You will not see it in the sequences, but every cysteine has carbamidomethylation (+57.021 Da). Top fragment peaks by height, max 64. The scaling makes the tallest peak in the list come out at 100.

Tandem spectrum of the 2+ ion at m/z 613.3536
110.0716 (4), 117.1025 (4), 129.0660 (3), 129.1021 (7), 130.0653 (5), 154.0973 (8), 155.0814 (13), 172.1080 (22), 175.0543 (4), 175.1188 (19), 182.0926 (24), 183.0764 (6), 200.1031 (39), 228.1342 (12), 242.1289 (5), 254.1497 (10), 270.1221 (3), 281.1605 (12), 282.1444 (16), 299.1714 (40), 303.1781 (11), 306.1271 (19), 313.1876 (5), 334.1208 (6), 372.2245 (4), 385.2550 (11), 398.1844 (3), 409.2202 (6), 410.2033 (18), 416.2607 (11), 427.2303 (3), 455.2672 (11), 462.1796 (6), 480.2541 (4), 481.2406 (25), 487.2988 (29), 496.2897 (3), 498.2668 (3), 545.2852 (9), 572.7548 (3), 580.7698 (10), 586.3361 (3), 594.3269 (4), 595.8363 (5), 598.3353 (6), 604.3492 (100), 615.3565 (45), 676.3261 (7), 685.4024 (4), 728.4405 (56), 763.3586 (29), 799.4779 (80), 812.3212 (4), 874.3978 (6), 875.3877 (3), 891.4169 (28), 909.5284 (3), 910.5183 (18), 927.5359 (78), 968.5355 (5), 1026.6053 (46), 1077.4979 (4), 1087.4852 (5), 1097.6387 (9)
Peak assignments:
175.12 y1+
303.18 y2+
416.26 y3+
487.30 y4+
615.36 y5+
728.44 y6+
799.48 y7+
927.54 y8+
1026.61 y9+
1097.64 y10+
200.10 b2+
299.17 b3+
427.23 b4+
498.27 b5+
598.34 y5-NH3+
910.52 y8-NH3+
182.09 b2-H2O+
183.08 b2-NH3+
281.16 b3-H2O+
282.14 b3-NH3+
409.22 b4-H2O+
410.20 b4-NH3+
480.25 b5-H2O+
481.24 b5-NH3+
594.33 b6-NH3+
172.11 a2+
604.35 precursor-H2O++
228.13 internal VQ
313.19 internal QAL
Best match: QAVQALQALQR
Estimated confidence: near certain, 99%
Modifications: none
Molecular formula: C52H92N18O16
Calculated mass: 1224.6939 Da
Precursor mass error: -1.0 ppm
Matched intensity: 74%
Bond coverage: 10 of 10
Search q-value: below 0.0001

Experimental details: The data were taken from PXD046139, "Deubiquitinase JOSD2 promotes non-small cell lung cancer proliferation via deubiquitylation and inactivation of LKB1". Species sampled: Homo sapiens. Experimental condition: material: cell lysate affinity pull-down. Protease: trypsin. These are HCD spectra acquired on Q Exactive Plus.